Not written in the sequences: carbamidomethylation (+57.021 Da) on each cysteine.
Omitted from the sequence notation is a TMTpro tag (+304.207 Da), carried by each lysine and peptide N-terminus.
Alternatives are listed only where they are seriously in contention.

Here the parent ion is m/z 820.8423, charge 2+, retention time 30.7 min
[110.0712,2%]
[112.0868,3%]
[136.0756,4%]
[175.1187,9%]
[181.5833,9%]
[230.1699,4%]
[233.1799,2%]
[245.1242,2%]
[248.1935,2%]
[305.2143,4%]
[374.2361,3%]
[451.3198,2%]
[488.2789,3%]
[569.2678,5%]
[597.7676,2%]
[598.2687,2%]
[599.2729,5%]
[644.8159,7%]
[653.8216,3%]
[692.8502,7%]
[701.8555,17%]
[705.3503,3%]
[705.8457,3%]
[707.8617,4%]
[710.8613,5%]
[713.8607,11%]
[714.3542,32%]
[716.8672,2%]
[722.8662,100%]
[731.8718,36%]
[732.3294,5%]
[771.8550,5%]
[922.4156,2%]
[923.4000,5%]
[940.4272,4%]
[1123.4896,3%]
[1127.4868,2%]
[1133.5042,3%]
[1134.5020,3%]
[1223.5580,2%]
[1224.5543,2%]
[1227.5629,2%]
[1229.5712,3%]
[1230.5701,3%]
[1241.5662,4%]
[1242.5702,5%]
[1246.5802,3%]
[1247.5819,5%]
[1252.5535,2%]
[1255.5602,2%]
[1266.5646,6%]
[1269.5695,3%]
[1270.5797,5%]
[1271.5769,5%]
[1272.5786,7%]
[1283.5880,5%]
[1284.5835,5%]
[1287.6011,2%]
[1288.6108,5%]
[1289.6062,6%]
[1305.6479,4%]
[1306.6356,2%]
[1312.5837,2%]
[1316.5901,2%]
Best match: S(+79.97)NS(+79.97)RYGSYSR
Conf.: 0.90
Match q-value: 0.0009
Source protein: Serine/arginine-rich splicing factor 12 (PF3D7_0503300, Q8I468)
Protein positions: 124-133
Observed mass: 1639.670 Da
Residues whose order the peaks leave open: S1-R4, G6-S9
Fragment ions: 175.1187 y1; 569.2678 y5; 732.3294 y6; 245.1242 y2-NH3; 488.2789 b2-H3PO4; 771.8550 prec-H3PO4^2+; 112.0868 immonium R-NH3; 136.0756 immonium Y; 305.2143 intact tag

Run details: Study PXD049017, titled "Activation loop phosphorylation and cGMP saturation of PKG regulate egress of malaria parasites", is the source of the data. Species: Plasmodium falciparum 3D7. Conditions of this sample: strain: 3D7; material: schizonts; treatment: compound 2 for 2 h then washout for 15 min; extract: phosphopeptides (SMOAC TiO2 and Fe-NTA), high pH reversed-phase fraction; tmt mix: PKG-GFP control, pkg T695A and pkg T695E lines (rapamycin treated), 3 biological x 2 technical replicates; fraction: 4. Protein digestion was performed with trypsin. Run on Orbitrap Eclipse, fragmented with HCD.